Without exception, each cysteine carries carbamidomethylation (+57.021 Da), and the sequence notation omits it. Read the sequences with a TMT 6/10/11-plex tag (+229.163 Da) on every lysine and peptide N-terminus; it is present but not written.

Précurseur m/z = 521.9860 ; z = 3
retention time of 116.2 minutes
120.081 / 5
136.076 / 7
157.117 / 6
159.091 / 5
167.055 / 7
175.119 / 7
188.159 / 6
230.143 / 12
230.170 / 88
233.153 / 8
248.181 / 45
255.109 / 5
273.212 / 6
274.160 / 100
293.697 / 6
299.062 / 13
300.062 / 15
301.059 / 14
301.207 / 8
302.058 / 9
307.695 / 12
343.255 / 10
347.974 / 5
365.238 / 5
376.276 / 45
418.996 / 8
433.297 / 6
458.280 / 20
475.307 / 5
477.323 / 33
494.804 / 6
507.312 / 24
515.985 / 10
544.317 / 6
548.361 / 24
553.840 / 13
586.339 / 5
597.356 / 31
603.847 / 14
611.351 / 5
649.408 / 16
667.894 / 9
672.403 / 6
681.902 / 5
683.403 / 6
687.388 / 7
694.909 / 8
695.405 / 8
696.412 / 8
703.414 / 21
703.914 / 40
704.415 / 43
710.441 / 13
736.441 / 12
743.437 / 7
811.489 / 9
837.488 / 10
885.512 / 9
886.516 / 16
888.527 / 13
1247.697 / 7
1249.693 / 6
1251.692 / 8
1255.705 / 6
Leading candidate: LDRLTSTATK
Assignment confidence: firm
Theoretical neutral mass: 1562.9398 Da; Error: -2.3 ppm; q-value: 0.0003; Species: Homo sapiens; Neutral mass: 1562.936 Da
Peak annotations: 230.17 is whole tag, 307.70 is b_3++, 343.26 is b_1, 376.28 is y_1, 458.28 is b_2, 477.32 is y_2, 515.99 is precursor-H2O+++, 544.32 is b_8++, 548.36 is y_3, 553.84 is y_8++, 597.36 is b_3-NH3, 611.35 is y_9++, 649.41 is y_4, 710.44 is b_4-NH3, 736.44 is y_5, 811.49 is b_5-NH3, 837.49 is y_6

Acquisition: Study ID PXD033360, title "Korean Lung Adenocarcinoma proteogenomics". The sample comes from Homo sapiens. Experimental condition: material: lung tissue; clinical group: never-smoker lung adenocarcinoma without EGFR or ALK alteration; extract: tryptic peptides, high-pH reversed-phase fraction, global proteome; fraction: 20. The digesting enzyme was trypsin. Run on Q Exactive, fragmented with HCD.